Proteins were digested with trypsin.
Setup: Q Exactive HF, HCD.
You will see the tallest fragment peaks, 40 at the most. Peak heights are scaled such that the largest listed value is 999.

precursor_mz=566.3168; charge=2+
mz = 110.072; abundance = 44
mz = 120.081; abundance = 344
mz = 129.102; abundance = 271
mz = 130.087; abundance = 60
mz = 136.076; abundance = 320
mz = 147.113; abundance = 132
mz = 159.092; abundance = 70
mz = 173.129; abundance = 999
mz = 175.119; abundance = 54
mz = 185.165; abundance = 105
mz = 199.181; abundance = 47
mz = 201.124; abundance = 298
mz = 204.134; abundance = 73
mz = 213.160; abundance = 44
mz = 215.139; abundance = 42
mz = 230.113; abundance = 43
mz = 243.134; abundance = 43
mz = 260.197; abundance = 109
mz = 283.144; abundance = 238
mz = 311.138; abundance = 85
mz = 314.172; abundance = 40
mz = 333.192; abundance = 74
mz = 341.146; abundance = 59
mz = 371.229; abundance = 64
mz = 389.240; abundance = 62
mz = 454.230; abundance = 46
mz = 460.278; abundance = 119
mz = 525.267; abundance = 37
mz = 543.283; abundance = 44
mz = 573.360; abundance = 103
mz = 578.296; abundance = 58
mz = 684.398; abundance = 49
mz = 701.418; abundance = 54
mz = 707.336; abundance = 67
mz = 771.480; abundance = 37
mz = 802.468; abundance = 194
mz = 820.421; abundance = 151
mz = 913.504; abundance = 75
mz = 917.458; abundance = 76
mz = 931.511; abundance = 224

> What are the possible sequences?
SLETQLAELK [secure]

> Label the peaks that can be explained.
| m/z | ion |
|---|---|
| 147.113 | y1 +K |
| 260.197 | y2 +L |
| 389.240 | y3 +E |
| 460.278 | y4 +A |
| 573.360 | y5 +L |
| 701.418 | y6 +Q |
| 802.468 | y7 +T |
| 931.511 | y8 +E |
| 201.124 | b2 +SL |
| 129.102 | y1-H2O |
| 130.087 | y1-NH3 |
| 371.229 | y3-H2O |
| 684.398 | y6-NH3 |
| 913.504 | y8-H2O |
| 173.129 | a2 |
| 215.139 | int. LE-CO |
| 230.113 | int. TQ |
| 243.134 | int. LE |
| 314.172 | int. LAE |